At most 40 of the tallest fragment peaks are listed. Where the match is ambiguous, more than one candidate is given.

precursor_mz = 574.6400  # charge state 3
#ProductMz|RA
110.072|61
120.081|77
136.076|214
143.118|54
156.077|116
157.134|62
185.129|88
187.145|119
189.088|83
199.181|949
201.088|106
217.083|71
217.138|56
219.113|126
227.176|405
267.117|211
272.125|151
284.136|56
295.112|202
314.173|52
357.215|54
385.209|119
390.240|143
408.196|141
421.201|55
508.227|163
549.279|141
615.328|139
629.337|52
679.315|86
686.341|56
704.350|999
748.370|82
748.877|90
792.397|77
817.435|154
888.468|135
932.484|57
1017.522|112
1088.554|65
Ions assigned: y7 704.350 | a2 199.181 | b2 227.176 | imm. Y 136.076 | internal-YM-CO 267.117 | internal-YM 295.112 | y5 508.227 | y8 817.435 | internal-AEA 272.125 | b3 390.240 | internal-LYM 408.196 | internal-PVSHGA 549.279 | y9 888.468 | internal-LAEA 385.209 | y1 156.077 | y10 1017.522 | internal-AE 201.088 | y14(2+)+i 748.877 | internal-LA 185.129 | y14(2+) 748.370 | y11 1088.554 | internal-LA-CO 157.134 | imm. H 110.072 | y7-H2O 686.341 | y3 284.136 | internal-LAE 314.173
Suggested sequence: LLYMLAEALPVSHGAH - 0.99
Calculated monoisotopic mass: 1720.8971 Da | Precursor error: +0.6 ppm | Intensity explained: 82% | Bond coverage: 10 of 15

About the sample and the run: Sampled organism(s): Homo sapiens. Fragmentation | HCD.